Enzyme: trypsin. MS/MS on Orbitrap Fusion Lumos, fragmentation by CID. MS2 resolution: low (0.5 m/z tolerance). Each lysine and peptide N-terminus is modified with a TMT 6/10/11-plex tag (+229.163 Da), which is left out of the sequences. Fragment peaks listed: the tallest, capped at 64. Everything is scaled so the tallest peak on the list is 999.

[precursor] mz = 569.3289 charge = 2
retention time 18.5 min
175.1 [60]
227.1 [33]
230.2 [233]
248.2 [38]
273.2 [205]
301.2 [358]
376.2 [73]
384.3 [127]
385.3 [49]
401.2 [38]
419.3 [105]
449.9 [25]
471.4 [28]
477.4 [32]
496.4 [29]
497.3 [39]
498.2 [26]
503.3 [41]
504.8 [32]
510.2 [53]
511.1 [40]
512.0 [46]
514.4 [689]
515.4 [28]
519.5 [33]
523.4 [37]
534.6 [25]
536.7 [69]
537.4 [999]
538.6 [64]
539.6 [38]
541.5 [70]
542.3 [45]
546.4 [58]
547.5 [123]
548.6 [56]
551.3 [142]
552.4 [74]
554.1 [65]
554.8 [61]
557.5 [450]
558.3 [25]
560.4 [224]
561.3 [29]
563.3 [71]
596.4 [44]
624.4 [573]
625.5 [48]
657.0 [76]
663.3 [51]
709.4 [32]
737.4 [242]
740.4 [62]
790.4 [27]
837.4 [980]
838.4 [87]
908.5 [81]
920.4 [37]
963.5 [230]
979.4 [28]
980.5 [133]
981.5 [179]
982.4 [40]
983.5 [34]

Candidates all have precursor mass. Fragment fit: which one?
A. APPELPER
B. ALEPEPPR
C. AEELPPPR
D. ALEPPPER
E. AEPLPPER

Chosen: A (APPELPER). Count the b and y ions that match: 10 for A, 6 for B, 5 for C, 8 for D and 8 for E.

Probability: 95%
Peak annotations: {"y7": 837.4, "y4": 514.4, "b4": 624.4, "b1": 301.2, "b5": 737.4, "b7": 963.5, "p-H2O(2+)": 560.4, "a1": 273.2, "y7(2+)": 419.3, "y7 13C": 838.4, "y6": 740.4, "y1": 175.1, "b4 13C": 625.5, "a4": 596.4, "y4-NH3": 497.3, "y3": 401.2, "b3-H2O": 477.4, "a5": 709.4, "y4 13C": 515.4}